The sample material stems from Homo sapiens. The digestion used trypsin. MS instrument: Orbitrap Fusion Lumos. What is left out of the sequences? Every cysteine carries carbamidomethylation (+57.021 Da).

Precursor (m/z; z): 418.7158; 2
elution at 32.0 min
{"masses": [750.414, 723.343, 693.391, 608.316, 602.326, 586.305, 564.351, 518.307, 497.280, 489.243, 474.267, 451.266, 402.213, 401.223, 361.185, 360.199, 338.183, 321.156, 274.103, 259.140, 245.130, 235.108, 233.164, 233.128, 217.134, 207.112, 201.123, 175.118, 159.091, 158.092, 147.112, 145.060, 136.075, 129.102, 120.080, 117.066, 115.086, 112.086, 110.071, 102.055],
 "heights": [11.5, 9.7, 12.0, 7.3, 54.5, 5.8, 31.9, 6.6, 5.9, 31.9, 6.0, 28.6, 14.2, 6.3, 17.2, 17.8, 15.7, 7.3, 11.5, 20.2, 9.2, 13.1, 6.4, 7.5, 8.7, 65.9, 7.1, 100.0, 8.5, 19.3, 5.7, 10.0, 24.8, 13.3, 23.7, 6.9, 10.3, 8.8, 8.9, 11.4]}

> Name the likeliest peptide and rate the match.
SFLEQGR
Estimated confidence: 0.90
Alternative assignments: none

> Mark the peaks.
175.118 y1, 207.112 a2, 602.326 y5, 489.243 y4, 120.080 imm(F), 158.092 y1-NH3, 360.199 y3, 235.108 b2, 102.055 imm(E), 112.086 imm(R-NH3)

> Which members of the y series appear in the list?
y1, y3, y4 and y5.